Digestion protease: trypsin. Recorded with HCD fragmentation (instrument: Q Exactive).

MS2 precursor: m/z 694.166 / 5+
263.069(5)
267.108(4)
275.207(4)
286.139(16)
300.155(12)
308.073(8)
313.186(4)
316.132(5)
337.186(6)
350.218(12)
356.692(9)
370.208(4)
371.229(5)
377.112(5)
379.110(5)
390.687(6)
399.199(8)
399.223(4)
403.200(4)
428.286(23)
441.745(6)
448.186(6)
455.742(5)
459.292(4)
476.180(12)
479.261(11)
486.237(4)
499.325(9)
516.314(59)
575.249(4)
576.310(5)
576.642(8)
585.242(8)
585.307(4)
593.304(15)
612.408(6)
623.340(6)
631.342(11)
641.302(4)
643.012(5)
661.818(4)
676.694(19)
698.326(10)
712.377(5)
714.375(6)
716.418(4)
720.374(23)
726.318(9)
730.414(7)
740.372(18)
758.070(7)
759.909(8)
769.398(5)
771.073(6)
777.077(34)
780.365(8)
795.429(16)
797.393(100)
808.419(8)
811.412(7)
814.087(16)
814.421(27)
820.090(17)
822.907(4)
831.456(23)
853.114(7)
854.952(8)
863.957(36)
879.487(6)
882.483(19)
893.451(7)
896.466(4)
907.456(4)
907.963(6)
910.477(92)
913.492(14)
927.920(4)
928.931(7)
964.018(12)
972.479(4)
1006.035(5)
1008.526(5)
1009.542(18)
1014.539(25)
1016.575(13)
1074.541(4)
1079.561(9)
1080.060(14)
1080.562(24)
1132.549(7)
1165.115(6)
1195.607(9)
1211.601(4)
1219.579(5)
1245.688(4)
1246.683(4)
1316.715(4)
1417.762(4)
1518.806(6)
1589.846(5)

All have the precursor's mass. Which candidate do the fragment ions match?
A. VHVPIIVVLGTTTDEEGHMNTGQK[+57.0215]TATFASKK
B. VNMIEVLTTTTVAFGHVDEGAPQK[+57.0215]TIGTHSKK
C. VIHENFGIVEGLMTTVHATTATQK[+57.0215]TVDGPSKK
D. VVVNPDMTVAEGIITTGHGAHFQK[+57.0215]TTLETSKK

Selected: C, VIHENFGIVEGLMTTVHATTATQK[+57.0215]TVDGPSKK. The b and y ion matches total 2 for A, 1 for B, 39 for C and 2 for D.

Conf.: strong, 90%
Assignments:
267.108,int. HE
275.207,y2
286.139,int. VEG
300.155,int. EGL
313.186,int. PSK
350.218,b3
370.208,int. GPSK
390.687,b7-NH3++
399.199,b7++
399.223,int. GIVE
403.200,int. GLMT
448.186,int. ENFG
455.742,b8++
459.292,y4
479.261,b4
516.314,y5
576.310,y16+++
576.642,y16+++ M+1
593.304,b5
623.340,y11++
631.342,y6
643.012,y18+++
676.694,y19+++
712.377,a6
720.374,b13++
730.414,y7
740.372,b6
758.070,y21+++
759.909,y14++
769.398,a7
777.077,y22+++
780.365,b7-NH3
795.429,y15++
797.393,b7
820.090,y23+++
831.456,y8
853.114,y24+++
854.952,y16-H2O++
863.957,y16++
882.483,a8
893.451,b8-NH3
910.477,b8
913.492,y17++
964.018,y18++
1006.035,y19-NH3++
1009.542,b9
1014.539,y19++
1016.575,y9
1080.060,y20++
1080.562,y20++ M+1
1165.115,y22++
1195.607,b11
1245.688,y11
1246.683,y11 M+1
1316.715,y12
1417.762,y13
1518.806,y14
1589.846,y15